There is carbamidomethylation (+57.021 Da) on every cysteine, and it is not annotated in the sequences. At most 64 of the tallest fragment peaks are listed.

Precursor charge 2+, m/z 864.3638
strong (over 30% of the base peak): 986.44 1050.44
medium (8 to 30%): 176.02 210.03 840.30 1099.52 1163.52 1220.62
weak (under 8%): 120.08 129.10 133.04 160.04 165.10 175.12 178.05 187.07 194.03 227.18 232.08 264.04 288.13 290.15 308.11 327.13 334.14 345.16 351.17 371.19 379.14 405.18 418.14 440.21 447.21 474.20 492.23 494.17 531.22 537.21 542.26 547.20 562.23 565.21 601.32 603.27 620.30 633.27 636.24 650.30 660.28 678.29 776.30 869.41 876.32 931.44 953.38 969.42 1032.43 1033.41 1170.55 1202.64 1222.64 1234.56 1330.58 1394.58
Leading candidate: GEFCALPLGM(ox)CGEDR
Posterior probability: 99%
Next best: -
Modifications: oxidation on M10
Calculated monoisotopic mass: 1726.7113 Da
Cleavages seen: 10 of 14
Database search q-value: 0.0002
From protein: Kazaltype serine protease inhibitor domain containing protein (ACA1_291590, L8HLQ2)
Location: 47-61
Precursor neutral mass: 1726.713 Da
Order not shown by the fragments: G1-E2, G9-M10, C11-E13
Assigned peaks: 1050.44 is y9 | 986.44 is y9-CH4SO | 1163.52 is y10 | 1099.52 is y10-CH4SO | 840.30 is y7 | 1234.56 is y11 | 379.14 is internal-FCA | 565.21 is b5 | 120.08 is imm F | 345.16 is internal-CAL | 1170.55 is y11-CH4SO | 650.30 is a6 | 678.29 is b6 | 232.08 is internal-CA | 776.30 is y7-CH4SO | 308.11 is internal-FC | 175.12 is y1 | 334.14 is b3 | 953.38 is y8 | 187.07 is b2 | 1394.58 is y12 | 636.24 is y5 | 537.21 is a5 | 1032.43 is y9-H2O | 133.04 is imm C(cam) | 660.28 is b6-H2O | 290.15 is y2 | 1033.41 is y9-NH3 | 494.17 is b4 | 492.23 is internal-FCAL | 547.20 is b5-H2O

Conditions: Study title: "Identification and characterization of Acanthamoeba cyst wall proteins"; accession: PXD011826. Material from Acanthamoeba castellanii str. Neff was analysed. Sample details: strain: Neff; material: purified mature cyst walls. Cleaved with trypsin.